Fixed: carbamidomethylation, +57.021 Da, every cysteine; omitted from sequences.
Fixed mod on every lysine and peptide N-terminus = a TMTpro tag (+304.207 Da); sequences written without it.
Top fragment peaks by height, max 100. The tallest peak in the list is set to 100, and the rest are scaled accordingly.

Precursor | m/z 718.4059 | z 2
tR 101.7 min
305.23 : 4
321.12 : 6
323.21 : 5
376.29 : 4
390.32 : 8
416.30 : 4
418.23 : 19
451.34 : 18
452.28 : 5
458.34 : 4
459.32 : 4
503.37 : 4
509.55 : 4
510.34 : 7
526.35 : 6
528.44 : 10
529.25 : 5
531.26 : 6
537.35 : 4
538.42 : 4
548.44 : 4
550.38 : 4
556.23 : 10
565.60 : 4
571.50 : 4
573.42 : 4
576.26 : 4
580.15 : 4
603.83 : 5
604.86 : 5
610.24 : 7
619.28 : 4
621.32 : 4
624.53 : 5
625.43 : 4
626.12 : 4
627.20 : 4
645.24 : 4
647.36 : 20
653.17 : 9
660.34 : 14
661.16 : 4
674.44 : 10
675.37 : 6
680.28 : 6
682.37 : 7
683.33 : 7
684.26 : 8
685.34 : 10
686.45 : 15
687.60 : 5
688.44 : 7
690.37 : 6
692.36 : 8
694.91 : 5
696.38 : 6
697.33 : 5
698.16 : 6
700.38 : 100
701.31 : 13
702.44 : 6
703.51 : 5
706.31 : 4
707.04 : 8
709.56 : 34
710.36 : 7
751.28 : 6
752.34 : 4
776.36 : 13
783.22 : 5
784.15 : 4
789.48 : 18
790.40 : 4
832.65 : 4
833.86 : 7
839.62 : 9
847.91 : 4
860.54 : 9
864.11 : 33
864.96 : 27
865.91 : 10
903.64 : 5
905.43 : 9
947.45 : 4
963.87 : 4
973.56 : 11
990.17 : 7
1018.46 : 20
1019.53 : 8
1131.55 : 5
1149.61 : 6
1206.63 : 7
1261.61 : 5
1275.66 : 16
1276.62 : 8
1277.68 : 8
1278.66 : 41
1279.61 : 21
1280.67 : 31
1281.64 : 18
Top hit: LLEEALSSNR (prob. 99%)
Mods: only the fixed ones
Molecular formula: C55[13C]7H107N15[15N]2O21
Mass error: -2.1 ppm
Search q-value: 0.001
Taxon: Homo sapiens
Neutral mass: 1434.797 Da
Residues the ladder does not order: S8-N9
Identified fragments: 709.56 precursor-H2O²⁺, 647.36 y6, 1018.46 y9, 418.23 b1, 789.48 b4, 660.34 b3, 776.36 y7, 973.56 b6, 860.54 b5, 905.43 y8, 390.32 a1, 1019.53 y9+i, 531.26 b2, 1261.61 b9, 376.29 y3, 503.37 a2, 576.26 y5, 790.40 b4+i, 661.16 b3+i

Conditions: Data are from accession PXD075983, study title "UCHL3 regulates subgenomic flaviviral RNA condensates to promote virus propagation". The sample was sourced from Homo sapiens. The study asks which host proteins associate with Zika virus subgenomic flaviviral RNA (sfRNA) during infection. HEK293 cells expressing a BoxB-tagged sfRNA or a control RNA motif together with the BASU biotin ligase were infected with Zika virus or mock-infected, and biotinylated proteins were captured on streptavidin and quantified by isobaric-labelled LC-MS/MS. Experimental condition: strain: HEK293; material: streptavidin pulldown of cell lysate; extract: biotinylated proteins (BASU proximity labelling, streptavidin enrichment); mixed conditions: ZIKV sfRNA-BoxB or control RNA motif, Zika virus or mock infection. Digestion of the proteins employed trypsin. The instrument was Q Exactive HF, and the fragmentation method was CID. Fragment masses are of low resolution, good to about 0.5 m/z.